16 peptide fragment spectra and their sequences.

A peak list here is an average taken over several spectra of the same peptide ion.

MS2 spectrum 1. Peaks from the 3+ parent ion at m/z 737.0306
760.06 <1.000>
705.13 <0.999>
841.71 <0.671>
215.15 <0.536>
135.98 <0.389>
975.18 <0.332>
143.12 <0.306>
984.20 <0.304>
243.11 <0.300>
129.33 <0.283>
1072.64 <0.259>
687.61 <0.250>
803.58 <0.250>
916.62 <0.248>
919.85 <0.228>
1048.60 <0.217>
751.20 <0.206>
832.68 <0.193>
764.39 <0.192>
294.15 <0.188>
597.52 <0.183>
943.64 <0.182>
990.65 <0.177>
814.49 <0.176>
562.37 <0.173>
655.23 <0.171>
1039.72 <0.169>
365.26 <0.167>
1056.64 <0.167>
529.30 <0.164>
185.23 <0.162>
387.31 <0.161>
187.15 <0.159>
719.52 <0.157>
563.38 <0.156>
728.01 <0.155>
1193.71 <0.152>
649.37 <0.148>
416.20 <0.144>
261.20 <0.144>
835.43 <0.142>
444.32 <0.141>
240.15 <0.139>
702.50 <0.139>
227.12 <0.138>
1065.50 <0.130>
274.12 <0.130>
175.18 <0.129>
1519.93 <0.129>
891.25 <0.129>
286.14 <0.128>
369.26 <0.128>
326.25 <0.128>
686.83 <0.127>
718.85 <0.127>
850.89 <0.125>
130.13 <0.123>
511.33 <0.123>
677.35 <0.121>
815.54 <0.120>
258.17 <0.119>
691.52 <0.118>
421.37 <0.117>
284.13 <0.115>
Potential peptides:
- IEEGVYPLDHLEHDTTNVK - 99%
Chemical formula: C97H149N25O34; Share of listed intensity explained: 45%
Annotation:
760.06	y13++
841.71	y14++
215.15	a2
135.98	immonium Y
975.18	y17-H2O++
984.20	y17++
243.11	b2
916.62	b16-H2O++
919.85	y16++
1048.60	y18++
832.68	y14-H2O++
597.52	y10++
943.64	y8
814.49	y7
562.37	y5
655.23	y11++
1056.64	y9
1193.71	y10
444.32	y4-NH3
891.25	y15++
677.35	y6
691.52	b6

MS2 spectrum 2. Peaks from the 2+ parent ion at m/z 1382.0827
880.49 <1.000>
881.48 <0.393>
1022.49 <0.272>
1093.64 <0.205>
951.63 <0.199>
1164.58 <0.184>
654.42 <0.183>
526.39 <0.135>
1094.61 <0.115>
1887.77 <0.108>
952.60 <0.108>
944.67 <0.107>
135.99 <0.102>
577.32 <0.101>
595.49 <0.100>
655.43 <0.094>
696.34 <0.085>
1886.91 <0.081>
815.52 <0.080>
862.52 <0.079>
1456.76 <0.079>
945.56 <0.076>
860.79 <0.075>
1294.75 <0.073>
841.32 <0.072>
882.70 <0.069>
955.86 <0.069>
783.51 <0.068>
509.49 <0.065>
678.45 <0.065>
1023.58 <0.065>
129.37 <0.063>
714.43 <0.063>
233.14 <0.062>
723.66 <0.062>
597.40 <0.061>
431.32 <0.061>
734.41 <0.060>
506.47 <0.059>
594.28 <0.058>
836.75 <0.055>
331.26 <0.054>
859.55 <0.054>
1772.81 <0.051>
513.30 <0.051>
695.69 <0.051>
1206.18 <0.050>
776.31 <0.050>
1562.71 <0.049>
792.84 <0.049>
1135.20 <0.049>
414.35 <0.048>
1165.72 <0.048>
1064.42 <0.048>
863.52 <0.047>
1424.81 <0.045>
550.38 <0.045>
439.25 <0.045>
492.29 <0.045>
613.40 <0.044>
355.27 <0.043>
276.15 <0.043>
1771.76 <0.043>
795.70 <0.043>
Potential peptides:
- GFSGTYTYN[Deamidated]GEEYEAAAAPEGASYEK - 99%
Chemical formula: C122H167N27O47; Share of listed intensity explained: 67%
Annotation:
880.49	y8
881.48	y8 M+1
1022.49	y10
1093.64	y11
951.63	y9
1164.58	y12
654.42	y6
526.39	y4
1094.61	y11 M+1
1887.77	y18 M+1
952.60	y9 M+1
135.99	immonium Y
595.49	b6-H2O
655.43	y6 M+1
696.34	b7-H2O
1886.91	y18
862.52	y8-H2O
1456.76	y14
783.51	y7
1023.58	y10 M+1
714.43	b7
597.40	y5
331.26	b4-H2O
859.55	b8-H2O
1772.81	y17 M+1
1165.72	y12 M+1
439.25	y3
613.40	b6
276.15	y2
1771.76	y17

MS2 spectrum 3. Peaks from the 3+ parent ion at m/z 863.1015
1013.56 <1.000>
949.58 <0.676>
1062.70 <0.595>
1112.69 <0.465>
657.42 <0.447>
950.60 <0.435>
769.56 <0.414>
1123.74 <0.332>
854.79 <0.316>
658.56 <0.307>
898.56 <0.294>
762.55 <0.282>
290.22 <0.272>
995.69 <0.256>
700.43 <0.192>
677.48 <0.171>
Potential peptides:
- GLHHLVYEILDNAVDEAQAGHASK - 90%
Chemical formula: C113H175N33O37; Share of listed intensity explained: 78%
Annotation:
1013.56	y10
949.58	b8
1062.70	b9
1112.69	y11
657.42	b6
950.60	b8 M+1
769.56	y8
898.56	y9
290.22	b3-H2O
995.69	y10-H2O
677.48	y19+++

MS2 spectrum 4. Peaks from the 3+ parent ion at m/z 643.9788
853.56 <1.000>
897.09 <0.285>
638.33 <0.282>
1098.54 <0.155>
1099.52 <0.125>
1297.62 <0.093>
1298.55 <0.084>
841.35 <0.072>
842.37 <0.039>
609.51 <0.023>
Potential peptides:
- HSPFFPGYRPQFYMR - 90%
Chemical formula: C93H124N24O20S; Share of listed intensity explained: 83%
Annotation:
853.56	y13++
897.09	y14++
638.33	parent-H2O+++
1297.62	y10-NH3 or b11-NH3
841.35	y6
842.37	y6 M+1
609.51	y9++

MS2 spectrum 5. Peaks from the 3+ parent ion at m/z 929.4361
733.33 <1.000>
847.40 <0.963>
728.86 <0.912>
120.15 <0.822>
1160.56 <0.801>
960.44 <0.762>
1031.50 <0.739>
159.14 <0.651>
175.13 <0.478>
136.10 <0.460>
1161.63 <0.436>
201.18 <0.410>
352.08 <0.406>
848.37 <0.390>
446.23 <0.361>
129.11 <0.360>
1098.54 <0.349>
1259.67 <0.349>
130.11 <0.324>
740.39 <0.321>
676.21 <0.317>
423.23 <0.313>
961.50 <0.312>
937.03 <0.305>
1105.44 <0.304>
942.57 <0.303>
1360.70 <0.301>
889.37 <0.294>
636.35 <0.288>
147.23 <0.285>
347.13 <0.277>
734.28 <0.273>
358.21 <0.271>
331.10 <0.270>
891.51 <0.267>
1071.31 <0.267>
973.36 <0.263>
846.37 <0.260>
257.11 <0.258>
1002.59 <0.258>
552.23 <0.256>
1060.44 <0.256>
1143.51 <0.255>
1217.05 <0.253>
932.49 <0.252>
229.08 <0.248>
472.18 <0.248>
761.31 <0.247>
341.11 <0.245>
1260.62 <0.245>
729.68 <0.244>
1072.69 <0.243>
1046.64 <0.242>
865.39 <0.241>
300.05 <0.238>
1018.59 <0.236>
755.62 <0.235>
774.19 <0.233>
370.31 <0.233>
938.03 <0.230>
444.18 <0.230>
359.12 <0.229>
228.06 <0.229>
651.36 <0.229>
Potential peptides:
- FGFVTMSTAEEANAAVEALNGTEVGDR - 99%
Chemical formula: C118H184N32O44S; Share of listed intensity explained: 49%
Annotation:
733.33	y7
847.40	y8
728.86	b14++
120.15	immonium F
1160.56	y11
960.44	y9
1031.50	y10
175.13	y1
1161.63	y11 M+1
352.08	b3
848.37	y8 M+1
446.23	y4
1259.67	y12
676.21	y6
961.50	y9 M+1
942.57	b9
636.35	b12++
347.13	y3
734.28	y7 M+1
552.23	b5
1143.51	y11-NH3
1260.62	y12 M+1
1018.59	b20-H2O++

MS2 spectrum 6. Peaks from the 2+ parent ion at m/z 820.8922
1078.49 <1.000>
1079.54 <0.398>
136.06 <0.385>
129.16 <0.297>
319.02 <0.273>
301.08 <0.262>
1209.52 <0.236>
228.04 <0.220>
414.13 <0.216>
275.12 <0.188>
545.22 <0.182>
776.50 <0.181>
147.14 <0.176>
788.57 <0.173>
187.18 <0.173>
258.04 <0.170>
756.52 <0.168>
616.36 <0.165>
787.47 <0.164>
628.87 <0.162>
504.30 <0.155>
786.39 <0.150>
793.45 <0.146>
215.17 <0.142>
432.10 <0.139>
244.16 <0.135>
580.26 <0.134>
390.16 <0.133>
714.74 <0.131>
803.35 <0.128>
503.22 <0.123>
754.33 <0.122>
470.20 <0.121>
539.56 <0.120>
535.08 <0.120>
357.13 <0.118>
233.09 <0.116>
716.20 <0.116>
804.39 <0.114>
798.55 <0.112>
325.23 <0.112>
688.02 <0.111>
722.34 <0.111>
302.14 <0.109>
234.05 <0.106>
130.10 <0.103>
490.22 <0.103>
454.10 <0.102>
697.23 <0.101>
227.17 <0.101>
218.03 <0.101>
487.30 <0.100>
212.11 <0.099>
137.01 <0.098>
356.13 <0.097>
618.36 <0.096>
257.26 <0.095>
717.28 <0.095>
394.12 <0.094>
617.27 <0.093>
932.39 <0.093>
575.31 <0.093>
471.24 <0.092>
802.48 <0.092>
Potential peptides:
- GC[Carbamidomethyl]TLMPNIGYGSDKK - 99%
Chemical formula: C69H113N19O23S2; Share of listed intensity explained: 40%
Annotation:
1078.49	y10
1079.54	y10 M+1
136.06	immonium Y
319.02	b3
301.08	b3-H2O
1209.52	y11
414.13	b4-H2O
275.12	y2
545.22	b5-H2O
147.14	y1
432.10	b4
390.16	y3
754.33	y7
535.08	a5
697.23	y6
218.03	b2

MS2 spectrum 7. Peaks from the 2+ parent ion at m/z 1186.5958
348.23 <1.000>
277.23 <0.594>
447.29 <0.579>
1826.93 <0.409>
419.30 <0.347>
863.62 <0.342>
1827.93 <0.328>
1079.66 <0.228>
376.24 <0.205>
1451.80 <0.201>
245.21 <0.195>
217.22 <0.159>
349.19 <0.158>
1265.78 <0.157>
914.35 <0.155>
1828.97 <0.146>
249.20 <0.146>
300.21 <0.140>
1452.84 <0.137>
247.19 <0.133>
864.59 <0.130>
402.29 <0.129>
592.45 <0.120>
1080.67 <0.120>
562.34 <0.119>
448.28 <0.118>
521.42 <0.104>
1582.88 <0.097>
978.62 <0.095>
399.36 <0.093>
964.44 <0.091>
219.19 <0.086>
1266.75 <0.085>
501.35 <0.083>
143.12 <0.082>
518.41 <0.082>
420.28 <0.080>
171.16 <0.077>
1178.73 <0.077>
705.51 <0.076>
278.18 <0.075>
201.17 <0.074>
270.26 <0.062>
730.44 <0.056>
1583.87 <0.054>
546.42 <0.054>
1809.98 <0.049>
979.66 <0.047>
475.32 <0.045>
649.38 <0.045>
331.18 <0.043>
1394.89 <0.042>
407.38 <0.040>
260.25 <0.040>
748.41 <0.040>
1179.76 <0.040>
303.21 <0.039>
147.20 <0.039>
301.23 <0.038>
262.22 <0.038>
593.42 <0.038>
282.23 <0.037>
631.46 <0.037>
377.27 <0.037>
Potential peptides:
- FEAVVPFMGESVTDGTLANFLK - 99%
Chemical formula: C109H166N24O33S; Share of listed intensity explained: 69%
Annotation:
348.23	b3
277.23	b2
447.29	b4
1826.93	y17
419.30	a4
863.62	y8
1827.93	y17 M+1
1079.66	y10
1451.80	y14
1265.78	y12
914.35	y17++
249.20	a2
1452.84	y14 M+1
864.59	y8 M+1
592.45	y5
1080.67	y10 M+1
448.28	b4 M+1
521.42	y4
1582.88	y15
978.62	y9 or b9
1266.75	y12 M+1
518.41	a5
1178.73	y11
705.51	y6
1583.87	y15 M+1
546.42	b5
1809.98	y17-NH3
331.18	b3-NH3
407.38	y3
260.25	y2
1179.76	y11 M+1
147.20	y1
593.42	y5 M+1

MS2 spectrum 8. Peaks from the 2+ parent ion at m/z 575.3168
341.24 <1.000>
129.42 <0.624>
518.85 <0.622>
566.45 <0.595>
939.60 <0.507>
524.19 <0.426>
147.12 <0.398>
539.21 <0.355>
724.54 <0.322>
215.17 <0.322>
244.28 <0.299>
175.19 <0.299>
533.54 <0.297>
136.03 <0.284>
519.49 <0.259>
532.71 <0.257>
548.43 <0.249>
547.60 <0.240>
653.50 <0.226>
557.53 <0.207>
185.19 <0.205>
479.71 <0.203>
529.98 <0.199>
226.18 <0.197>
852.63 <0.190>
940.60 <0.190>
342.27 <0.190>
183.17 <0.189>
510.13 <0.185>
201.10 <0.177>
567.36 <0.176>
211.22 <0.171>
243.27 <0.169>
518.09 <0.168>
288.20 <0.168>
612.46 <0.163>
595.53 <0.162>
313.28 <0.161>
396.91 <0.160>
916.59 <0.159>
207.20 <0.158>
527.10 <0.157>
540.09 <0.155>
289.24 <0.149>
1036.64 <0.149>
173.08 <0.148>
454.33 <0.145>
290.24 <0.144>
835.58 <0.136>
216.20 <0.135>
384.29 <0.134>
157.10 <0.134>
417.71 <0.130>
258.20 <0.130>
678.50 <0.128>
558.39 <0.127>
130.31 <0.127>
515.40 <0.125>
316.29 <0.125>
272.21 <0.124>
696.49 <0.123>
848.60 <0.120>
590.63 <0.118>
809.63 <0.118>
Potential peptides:
- IPSQASPQPPK - 99%
Chemical formula: C51H84N14O16; Share of listed intensity explained: 31%
Annotation:
341.24	y3
518.85	y10++
939.60	y9
147.12	y1
724.54	y7
244.28	y2
653.50	y6
852.63	y8
940.60	y9 M+1
183.17	a2
211.22	b2
1036.64	y10
835.58	y8-NH3
809.63	b8

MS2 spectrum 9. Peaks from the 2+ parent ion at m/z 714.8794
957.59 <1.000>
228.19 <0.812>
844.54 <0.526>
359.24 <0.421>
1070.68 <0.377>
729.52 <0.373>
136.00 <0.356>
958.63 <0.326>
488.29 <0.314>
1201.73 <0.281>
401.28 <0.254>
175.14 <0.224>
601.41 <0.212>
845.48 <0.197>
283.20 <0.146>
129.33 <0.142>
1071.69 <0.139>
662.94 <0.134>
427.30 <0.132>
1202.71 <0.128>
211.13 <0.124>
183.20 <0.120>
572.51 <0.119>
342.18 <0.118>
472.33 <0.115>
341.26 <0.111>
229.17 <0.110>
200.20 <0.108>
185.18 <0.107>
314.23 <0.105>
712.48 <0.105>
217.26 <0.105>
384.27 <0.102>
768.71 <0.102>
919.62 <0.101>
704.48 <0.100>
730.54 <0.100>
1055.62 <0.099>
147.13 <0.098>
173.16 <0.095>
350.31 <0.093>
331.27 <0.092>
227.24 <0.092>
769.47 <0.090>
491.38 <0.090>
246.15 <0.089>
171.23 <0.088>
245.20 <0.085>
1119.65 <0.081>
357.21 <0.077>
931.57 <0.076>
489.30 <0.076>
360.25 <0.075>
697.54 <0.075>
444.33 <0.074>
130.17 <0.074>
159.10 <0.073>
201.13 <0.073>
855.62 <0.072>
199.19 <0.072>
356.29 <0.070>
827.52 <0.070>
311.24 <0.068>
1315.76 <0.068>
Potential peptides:
- INMILDQLSPER - 99%
Chemical formula: C61H105N17O20S; Share of listed intensity explained: 66%
Annotation:
957.59	y8
228.19	b2
844.54	y7
359.24	b3
1070.68	y9
729.52	y6
958.63	y8 M+1
488.29	y4
1201.73	y10
401.28	y3
175.14	y1
601.41	y5
845.48	y7 M+1
1071.69	y9 M+1
1202.71	y10 M+1
211.13	b2-NH3
342.18	b3-NH3
472.33	b4
341.26	b3-H2O
200.20	a2
712.48	y6-NH3
384.27	y3-NH3
730.54	y6 M+1
331.27	a3
489.30	y4 M+1
360.25	b3 M+1
444.33	a4
356.29	y6-H2O++
827.52	y7-NH3
1315.76	y11

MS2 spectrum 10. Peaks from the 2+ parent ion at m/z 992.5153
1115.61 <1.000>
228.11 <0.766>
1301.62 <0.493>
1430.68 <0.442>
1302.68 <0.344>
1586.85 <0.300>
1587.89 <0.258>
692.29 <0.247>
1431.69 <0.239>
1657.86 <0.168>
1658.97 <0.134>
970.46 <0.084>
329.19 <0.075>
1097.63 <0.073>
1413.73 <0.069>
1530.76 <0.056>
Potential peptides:
- GVAVAGVEGEPVNLTEDVTK - 90%
Chemical formula: C85H142N22O32; Share of listed intensity explained: 97%
Annotation:
1115.61	y10
228.11	b3
1301.62	y12
1430.68	y13
1302.68	y12 M+1
1586.85	y15
1587.89	y15 M+1
692.29	y6
1431.69	y13 M+1
1657.86	y16
1658.97	y16 M+1
329.19	y3-H2O
1097.63	y10-H2O
1413.73	y13-NH3

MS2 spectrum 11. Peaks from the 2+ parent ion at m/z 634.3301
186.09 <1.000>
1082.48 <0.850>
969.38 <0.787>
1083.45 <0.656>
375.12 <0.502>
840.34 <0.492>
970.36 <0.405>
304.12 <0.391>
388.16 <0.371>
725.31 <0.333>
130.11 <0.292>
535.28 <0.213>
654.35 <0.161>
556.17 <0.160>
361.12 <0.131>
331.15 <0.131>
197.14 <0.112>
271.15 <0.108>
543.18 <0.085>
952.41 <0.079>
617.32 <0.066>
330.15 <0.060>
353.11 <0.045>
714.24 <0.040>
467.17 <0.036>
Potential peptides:
- GKLEDAVSYGTK - 90%
Chemical formula: C55H90N14O20; Share of listed intensity explained: 70%
Annotation:
186.09	b2
1082.48	y10
969.38	y9
1083.45	y10 M+1
840.34	y8
970.36	y9 M+1
725.31	y7
130.11	y1-NH3
654.35	y6
271.15	a3
543.18	b5
952.41	y9-NH3

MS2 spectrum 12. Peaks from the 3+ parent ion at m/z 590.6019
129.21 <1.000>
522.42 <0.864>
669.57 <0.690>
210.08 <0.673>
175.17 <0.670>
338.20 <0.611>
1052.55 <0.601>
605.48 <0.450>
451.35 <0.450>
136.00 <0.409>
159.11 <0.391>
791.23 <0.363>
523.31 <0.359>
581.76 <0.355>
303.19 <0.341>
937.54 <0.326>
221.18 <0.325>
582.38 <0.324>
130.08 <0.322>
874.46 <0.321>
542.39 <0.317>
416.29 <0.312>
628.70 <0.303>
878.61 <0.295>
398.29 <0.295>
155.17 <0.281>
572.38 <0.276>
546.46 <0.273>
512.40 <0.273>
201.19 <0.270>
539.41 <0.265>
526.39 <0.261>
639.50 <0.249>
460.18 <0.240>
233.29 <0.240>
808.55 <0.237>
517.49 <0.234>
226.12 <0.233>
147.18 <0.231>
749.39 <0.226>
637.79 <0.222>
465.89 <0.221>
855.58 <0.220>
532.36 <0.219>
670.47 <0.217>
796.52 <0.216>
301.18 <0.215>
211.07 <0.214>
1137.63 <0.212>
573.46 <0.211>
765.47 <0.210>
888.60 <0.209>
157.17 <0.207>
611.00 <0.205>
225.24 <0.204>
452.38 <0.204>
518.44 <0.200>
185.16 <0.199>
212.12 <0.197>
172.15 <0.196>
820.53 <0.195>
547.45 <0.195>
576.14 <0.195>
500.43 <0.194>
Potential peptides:
- GNPYHSATSGEM[Oxidation]AIYR - 90%
Chemical formula: C75H112N22O26S; Share of listed intensity explained: 26%
Annotation:
522.42	y4
669.57	y5 or y12++
175.17	y1
338.20	y2
451.35	y3
136.00	immonium Y
523.31	y4 M+1
542.39	b11-H2O++
155.17	b2-NH3
855.58	y7
157.17	y1-H2O
172.15	b2

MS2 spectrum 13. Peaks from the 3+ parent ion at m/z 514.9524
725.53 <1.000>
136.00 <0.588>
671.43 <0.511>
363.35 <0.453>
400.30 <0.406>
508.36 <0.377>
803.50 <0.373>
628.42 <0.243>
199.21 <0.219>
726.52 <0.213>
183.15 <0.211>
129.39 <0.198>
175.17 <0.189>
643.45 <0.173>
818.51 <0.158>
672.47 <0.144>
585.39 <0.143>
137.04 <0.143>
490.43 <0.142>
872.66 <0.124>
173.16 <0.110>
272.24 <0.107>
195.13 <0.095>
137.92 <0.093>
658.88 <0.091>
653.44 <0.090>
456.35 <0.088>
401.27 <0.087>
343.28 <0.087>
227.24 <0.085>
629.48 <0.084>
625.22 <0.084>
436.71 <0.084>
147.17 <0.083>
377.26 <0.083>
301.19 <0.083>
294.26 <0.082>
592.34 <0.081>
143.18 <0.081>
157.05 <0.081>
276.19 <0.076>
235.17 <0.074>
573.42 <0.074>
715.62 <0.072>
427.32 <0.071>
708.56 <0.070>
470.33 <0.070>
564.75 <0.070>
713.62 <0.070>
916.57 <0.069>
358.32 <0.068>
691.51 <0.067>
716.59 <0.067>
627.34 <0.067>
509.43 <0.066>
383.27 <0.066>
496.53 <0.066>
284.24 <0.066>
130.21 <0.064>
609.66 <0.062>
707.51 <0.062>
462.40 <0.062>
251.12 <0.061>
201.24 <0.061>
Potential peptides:
- HGVTLYFPIDKPR - 99%
Chemical formula: C73H111N19O18; Share of listed intensity explained: 59%
Annotation:
725.53	y6
136.00	immonium Y
671.43	b6
363.35	y6++
400.30	y3
508.36	b5
628.42	y5
726.52	y6 M+1
175.17	y1
818.51	b7
672.47	b6 M+1
490.43	b5-H2O
872.66	y7
272.24	y2
195.13	b2
653.44	b6-H2O
401.27	y3 M+1
629.48	y5 M+1
436.71	y7++
377.26	b4-H2O
294.26	b3
276.19	b3-H2O
509.43	b5 M+1
383.27	y3-NH3
707.51	y6-H2O

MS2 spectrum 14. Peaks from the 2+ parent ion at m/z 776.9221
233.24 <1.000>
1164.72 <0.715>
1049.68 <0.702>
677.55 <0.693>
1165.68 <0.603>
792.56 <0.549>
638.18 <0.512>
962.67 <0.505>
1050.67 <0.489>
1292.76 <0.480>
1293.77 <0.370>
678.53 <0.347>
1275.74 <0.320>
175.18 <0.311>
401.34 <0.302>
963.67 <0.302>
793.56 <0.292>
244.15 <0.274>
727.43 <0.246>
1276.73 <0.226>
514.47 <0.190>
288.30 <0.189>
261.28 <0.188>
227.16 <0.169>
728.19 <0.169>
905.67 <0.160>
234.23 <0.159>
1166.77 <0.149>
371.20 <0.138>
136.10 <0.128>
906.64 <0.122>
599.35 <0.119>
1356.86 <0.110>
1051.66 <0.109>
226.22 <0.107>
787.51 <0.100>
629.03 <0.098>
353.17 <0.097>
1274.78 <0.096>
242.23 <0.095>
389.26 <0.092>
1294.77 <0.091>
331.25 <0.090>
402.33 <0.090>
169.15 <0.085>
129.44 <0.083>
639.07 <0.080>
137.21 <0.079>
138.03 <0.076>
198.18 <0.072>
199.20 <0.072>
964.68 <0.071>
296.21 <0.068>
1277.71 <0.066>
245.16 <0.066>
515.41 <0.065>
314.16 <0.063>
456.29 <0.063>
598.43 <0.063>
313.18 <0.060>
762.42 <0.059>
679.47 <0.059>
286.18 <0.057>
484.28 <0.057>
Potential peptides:
- FIQDSGLDYIIIR - 99%
Chemical formula: C72H113N17O21; Share of listed intensity explained: 70%
Annotation:
233.24	a2
1164.72	y10
1049.68	y9
677.55	y5
1165.68	y10 M+1
792.56	y6
962.67	y8
1050.67	y9 M+1
1292.76	y11
1293.77	y11 M+1
678.53	y5 M+1
1275.74	y11-NH3
175.18	y1
401.34	y3
963.67	y8 M+1
793.56	y6 M+1
1276.73	y11-NH3 M+1
514.47	y4
288.30	y2
261.28	b2
905.67	y7
371.20	b3-H2O
136.10	immonium Y
1274.78	y11-H2O
389.26	b3
402.33	y3 M+1
515.41	y4 M+1

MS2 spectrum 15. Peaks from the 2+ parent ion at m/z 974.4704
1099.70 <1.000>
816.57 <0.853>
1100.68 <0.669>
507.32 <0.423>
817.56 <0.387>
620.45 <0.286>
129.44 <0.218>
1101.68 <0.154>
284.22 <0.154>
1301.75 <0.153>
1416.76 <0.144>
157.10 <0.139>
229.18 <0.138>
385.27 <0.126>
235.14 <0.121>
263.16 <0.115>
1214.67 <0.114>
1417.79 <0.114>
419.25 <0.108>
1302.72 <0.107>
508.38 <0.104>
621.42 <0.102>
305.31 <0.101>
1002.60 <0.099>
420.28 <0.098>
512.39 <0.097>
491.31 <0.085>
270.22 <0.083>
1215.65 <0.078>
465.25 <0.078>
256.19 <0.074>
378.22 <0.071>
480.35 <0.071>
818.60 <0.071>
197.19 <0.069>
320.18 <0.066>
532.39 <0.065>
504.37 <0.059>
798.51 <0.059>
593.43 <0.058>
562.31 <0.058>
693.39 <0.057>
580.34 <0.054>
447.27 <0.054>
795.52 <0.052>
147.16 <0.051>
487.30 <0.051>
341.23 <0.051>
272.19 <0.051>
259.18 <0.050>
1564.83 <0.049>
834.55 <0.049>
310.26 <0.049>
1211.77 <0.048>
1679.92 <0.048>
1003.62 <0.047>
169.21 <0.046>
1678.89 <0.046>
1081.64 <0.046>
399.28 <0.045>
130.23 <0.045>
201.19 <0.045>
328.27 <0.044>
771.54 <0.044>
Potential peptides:
- GVIDFDSDPWPVISDSAK - 99%
Chemical formula: C88H130N20O30; Share of listed intensity explained: 69%
Annotation:
1099.70	y10
816.57	y8
1100.68	y10 M+1
507.32	y5
817.56	y8 M+1
620.45	y6
1301.75	y12
1416.76	y13
157.10	b2
385.27	b4
1214.67	y11
1417.79	y13 M+1
1302.72	y12 M+1
508.38	y5 M+1
621.42	y6 M+1
305.31	y3
1002.60	y9
420.28	y4
270.22	b3
1215.65	y11 M+1
532.39	b5
504.37	a5
798.51	y8-H2O
147.16	y1
1211.77	b11-H2O
1679.92	y15 M+1
1003.62	y9 M+1
1678.89	y15
1081.64	y10-H2O
201.19	y2-NH3

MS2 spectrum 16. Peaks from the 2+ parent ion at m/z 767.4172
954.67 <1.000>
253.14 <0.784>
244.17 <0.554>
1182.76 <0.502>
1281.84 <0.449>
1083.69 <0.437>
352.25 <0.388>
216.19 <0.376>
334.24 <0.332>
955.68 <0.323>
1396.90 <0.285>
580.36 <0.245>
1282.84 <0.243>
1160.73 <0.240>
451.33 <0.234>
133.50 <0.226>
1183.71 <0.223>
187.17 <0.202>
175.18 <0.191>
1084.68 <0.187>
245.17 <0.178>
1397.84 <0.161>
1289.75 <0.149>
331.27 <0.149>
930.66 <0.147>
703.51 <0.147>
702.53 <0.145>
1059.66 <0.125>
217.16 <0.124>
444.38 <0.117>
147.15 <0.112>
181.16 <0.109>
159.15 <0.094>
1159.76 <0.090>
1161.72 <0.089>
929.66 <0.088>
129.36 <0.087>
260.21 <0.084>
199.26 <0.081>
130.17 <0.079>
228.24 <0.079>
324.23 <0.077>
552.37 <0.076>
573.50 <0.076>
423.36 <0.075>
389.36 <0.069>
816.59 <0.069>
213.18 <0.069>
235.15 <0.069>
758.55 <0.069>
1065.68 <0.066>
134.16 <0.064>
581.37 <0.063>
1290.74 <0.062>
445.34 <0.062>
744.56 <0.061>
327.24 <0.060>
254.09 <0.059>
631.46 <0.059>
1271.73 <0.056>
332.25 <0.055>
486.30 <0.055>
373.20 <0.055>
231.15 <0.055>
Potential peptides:
- HDVVEPILLEVDR - 99%
Chemical formula: C68H112N18O22; Share of listed intensity explained: 59%
Annotation:
954.67	y8
253.14	b2
1182.76	y10
1281.84	y11
1083.69	y9
352.25	b3
334.24	b3-H2O
955.68	y8 M+1
1396.90	y12
580.36	b5
1282.84	y11 M+1
451.33	b4
1183.71	y10 M+1
175.18	y1
1084.68	y9 M+1
1397.84	y12 M+1
324.23	a3
552.37	a5
573.50	b10++
423.36	a4
389.36	y3
235.15	b2-H2O
758.55	parent-H2O++
1065.68	y9-H2O
581.37	b5 M+1
744.56	y6
631.46	y5

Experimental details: Species of origin: Zea mays. Acquired with HCD fragmentation. Fragment masses are of low resolution, good to about 0.5 m/z.